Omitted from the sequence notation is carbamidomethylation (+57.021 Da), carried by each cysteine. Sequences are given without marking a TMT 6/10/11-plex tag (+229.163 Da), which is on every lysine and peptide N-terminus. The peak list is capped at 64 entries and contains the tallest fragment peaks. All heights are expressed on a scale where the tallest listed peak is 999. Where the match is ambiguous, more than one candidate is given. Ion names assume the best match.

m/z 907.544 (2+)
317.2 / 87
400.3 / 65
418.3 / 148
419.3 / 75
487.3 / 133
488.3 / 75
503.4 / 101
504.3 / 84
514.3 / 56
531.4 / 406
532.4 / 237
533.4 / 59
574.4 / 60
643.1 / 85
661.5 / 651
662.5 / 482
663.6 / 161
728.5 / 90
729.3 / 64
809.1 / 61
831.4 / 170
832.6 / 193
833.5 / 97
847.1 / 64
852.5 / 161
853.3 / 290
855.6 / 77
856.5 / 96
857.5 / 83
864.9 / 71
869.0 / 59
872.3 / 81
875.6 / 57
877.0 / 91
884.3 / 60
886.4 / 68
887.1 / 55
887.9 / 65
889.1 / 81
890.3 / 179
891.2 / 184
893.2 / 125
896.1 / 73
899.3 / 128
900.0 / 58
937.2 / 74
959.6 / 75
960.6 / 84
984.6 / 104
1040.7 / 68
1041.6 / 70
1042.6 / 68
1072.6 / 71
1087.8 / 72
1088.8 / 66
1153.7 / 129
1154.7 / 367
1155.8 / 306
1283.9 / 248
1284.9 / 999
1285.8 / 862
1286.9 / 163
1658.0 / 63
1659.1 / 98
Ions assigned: {"y4": 661.5, "y6": 831.4, "y7": 959.6, "y8": 1087.8, "y10": 1283.9, "b1": 317.2, "b2": 418.3, "b3": 531.4, "b6": 855.6, "b8": 1040.7, "b9": 1153.7, "b2-H2O": 400.3, "b3-NH3": 514.3, "a3": 503.4}
Sequence: STIPVQQGLPTSK [very strong, 99%]
Modifications: only the fixed ones
Molecular formula: C75[13C]8H142N18[15N]2O24
Monoisotopic mass: 1813.0715 Da
Backbone bonds with an ion: 8 of 12
Protein: Zinc finger FYVE domain-containing protein 16 (ZFYVE16, Q7Z3T8)
Protein positions: 615-627
Order not shown by the fragments: P4-V5, P10-K13

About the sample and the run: Material from Homo sapiens was analysed. Digestion: trypsin. How were the spectra acquired? On Orbitrap Fusion, using CID. Expect fragment mass errors of up to 0.5 m/z.